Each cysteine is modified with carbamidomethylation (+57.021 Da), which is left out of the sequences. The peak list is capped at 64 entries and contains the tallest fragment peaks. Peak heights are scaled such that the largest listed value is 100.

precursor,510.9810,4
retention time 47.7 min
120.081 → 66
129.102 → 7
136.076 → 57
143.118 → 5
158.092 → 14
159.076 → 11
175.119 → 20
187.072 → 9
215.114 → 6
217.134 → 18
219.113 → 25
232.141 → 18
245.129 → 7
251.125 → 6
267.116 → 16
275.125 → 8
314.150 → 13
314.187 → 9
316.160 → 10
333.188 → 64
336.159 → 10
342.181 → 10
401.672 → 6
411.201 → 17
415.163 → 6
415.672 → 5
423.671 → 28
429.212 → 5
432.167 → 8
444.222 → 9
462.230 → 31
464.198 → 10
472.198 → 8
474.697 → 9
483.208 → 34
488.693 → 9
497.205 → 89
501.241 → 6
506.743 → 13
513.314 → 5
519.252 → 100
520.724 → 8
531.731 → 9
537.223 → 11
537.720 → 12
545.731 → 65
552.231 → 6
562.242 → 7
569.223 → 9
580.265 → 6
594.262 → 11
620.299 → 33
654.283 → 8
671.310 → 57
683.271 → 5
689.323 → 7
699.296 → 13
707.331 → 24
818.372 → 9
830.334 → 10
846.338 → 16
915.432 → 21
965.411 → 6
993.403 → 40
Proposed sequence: YMHHYNFPPFSTGETGR
Est. probability: 99%
Formula: C93H125N25O26S
Precursor error: +0.0 ppm
Bonds covered: 13 of 16
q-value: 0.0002
Organism: Mycobacterium tuberculosis
Neutral mass: 2039.895 Da
Order not shown by the fragments: Y1-H3, Y5-N6
Assigned peaks: [(175.119, "y1"), (232.141, "y2"), (333.188, "y3"), (462.230, "y4"), (519.252, "y5"), (620.299, "y6"), (707.331, "y7"), (432.167, "b3"), (569.223, "b4"), (846.338, "b6"), (423.671, "b6 2+"), (993.403, "b7"), (497.205, "b7 2+"), (545.731, "b8 2+"), (594.262, "b9 2+"), (158.092, "y1-NH3"), (215.114, "y2-NH3"), (316.160, "y3-NH3"), (444.222, "y4-H2O"), (501.241, "y5-H2O"), (251.125, "y5-H2O 2+"), (689.323, "y7-H2O"), (488.693, "b7-NH3 2+"), (537.223, "b8-NH3 2+"), (267.116, "a2"), (965.411, "a7"), (159.076, "internal TG"), (187.072, "internal GE"), (217.134, "internal FP-CO"), (245.129, "internal FP"), (275.125, "internal HH"), (336.159, "internal FST"), (342.181, "internal FPP"), (429.212, "internal PPFS"), (552.231, "internal HHYN"), (562.242, "internal HYNF"), (120.081, "Imm-F"), (136.076, "Imm-Y"), (537.720, "b8-NH3 2+ iso1")]

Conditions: In terms of species, the sample is from Mycobacterium tuberculosis TBR27. Recorded for this sample: material: inner membrane domain fraction; medium: Middlebrook 7H9 with OADC. Proteins were cut into peptides with trypsin. The mass spectrometer was Q Exactive.